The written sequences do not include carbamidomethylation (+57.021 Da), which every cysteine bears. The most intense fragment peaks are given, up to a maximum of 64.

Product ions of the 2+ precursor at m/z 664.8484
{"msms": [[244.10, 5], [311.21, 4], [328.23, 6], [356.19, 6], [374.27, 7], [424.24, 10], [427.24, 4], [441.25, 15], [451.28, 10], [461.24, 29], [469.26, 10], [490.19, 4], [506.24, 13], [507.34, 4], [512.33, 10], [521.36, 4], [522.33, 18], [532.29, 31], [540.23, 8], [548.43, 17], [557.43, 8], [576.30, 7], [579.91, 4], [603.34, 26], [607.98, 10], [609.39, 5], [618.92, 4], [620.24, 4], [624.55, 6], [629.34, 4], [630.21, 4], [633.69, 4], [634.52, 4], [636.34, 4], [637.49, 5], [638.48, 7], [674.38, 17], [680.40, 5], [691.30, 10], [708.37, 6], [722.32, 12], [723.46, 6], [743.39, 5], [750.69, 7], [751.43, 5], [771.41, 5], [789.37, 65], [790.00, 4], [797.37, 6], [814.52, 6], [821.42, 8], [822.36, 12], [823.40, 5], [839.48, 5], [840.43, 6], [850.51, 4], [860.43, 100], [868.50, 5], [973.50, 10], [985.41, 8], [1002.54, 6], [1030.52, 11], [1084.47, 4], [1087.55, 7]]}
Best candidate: LGAGGLAS[Formyl]AAASAQR
Certainty: probable, 90%
Modified residues: formylation on S8
Monoisotopic mass: 1327.6844 Da
Error: -1.6 ppm
Protein match: Proline-rich transmembrane protein 1 (Prrt1, O35449)
Location: 59-73
Neutral mass: 1327.682 Da
Order not shown by the fragments: L1-G2, A13-R15
Labelled peaks: 328.23 a5; 374.27 y3; 441.25 a6; 451.28 b6-18; 461.24 y4; 469.26 b6; 512.33 a7; 522.33 b7-18; 532.29 y5; 540.23 b7; 579.91 y13(2+); 603.34 y6; 674.38 y7; 708.37 b9-18; 771.41 y8-18; 789.37 y8; 797.37 b10; 840.43 a11; 850.51 b11-18; 860.43 y9; 868.50 b11; 973.50 y10; 1030.52 y11; 1087.55 y12

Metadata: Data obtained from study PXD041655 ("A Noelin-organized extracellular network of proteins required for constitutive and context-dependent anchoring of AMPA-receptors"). Species listed for the study: Mus musculus and Rattus norvegicus. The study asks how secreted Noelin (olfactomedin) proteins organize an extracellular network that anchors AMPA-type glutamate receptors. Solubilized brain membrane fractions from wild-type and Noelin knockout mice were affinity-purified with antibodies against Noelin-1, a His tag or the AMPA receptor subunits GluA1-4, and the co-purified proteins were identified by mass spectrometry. Sample conditions: method: Orbitrap Elite, nanoLC-MS/MS, CID top-10, positive; genotype: wild type; treatment: affinity purification with anti-GluA1-4 antibody mix. Digest: trypsin. The technique used to fragment the peptides was CID. Fragment masses are of low resolution, good to about 0.5 m/z.